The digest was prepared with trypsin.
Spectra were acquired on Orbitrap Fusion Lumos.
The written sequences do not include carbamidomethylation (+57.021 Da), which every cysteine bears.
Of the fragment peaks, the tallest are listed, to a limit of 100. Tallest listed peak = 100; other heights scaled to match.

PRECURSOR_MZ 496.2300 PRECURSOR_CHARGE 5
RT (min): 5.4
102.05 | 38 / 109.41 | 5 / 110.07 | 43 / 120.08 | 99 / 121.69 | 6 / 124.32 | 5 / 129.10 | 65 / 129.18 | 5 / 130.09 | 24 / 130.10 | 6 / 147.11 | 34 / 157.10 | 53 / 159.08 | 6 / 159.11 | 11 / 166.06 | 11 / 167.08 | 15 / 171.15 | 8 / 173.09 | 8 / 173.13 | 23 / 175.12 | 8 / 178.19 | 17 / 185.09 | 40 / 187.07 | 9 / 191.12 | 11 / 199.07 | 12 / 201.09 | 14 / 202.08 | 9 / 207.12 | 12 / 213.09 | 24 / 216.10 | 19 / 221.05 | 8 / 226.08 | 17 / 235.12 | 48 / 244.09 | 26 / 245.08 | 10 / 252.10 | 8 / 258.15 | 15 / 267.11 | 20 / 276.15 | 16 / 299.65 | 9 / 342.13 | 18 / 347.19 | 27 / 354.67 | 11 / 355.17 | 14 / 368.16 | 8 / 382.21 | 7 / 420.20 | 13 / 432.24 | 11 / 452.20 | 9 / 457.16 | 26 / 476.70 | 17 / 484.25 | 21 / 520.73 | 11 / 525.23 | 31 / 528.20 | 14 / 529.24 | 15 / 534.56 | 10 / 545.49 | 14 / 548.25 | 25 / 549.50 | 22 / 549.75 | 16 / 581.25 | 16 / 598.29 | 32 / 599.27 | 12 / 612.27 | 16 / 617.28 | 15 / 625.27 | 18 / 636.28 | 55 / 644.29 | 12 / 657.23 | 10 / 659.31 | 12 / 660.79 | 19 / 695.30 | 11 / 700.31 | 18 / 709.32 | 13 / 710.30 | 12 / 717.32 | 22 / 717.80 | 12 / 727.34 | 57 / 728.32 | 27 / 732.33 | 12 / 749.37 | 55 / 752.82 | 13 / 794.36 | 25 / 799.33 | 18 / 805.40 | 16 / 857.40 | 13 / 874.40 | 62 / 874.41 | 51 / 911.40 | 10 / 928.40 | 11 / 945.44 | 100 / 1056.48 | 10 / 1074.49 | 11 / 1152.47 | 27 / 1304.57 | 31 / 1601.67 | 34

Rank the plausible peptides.
VPSPHETKPDEDAEAFENHAEK (0.99)

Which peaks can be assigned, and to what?
945.44,y_8
120.08,imm(F)
129.10,y_1-H2O
874.40,y_7
727.34,y_6
110.07,imm(H)
102.05,imm(E)
147.11,y_1
1601.67,y_14
598.29,y_5
347.19,y_3
457.16,internal PDED
130.09,y_1-NH3
484.25,y_4
342.13,internal PDE
276.15,y_2
258.15,y_2-H2O
355.17,y_6-H2O^2+
709.32,y_6-H2O
710.30,y_6-NH3
695.30,y_12^2+
1074.49,y_9
928.40,y_8-NH3
1056.48,y_9-H2O
534.56,y_14^3+
299.65,y_5^2+
368.16,internal HET